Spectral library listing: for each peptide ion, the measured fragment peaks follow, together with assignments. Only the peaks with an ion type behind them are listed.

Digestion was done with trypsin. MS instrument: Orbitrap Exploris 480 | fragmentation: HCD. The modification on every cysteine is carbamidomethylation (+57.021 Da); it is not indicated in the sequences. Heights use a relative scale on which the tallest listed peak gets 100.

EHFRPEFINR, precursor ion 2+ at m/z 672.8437
110.071 / 69 imm H
112.086 / 17 imm R-17
120.080 / 31 imm F
175.118 / 100 y1
249.097 / 41 b2-18
267.108 / 51 b2
272.133 / 18 y2-17
549.314 / 16 y4
570.273 / 15 b4
599.805 / 19 y9-17(2+)
608.321 / 59 y9(2+)
663.835 / 54 precursor-18(2+)
664.331 / 88 precursor-17(2+)
775.409 / 74 y6
796.372 / 18 b6
914.469 / 27 y7-17
943.429 / 16 b7
1061.544 / 42 y8-17
1170.551 / 25 b9
Probability: 0.99

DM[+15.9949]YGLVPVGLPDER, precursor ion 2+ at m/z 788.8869
136.075 / 44 imm Y
169.132 / 11 internal-VP-28
171.113 / 12 internal-GL
175.119 / 21 y1
197.127 / 11 internal-VP
263.068 / 18 b2
304.161 / 22 y2
483.151 / 15 b4
516.238 / 9 y4
596.236 / 12 b5
686.345 / 9 y6
882.462 / 100 y8
981.530 / 19 y9
1151.636 / 11 y11
Probability: 0.99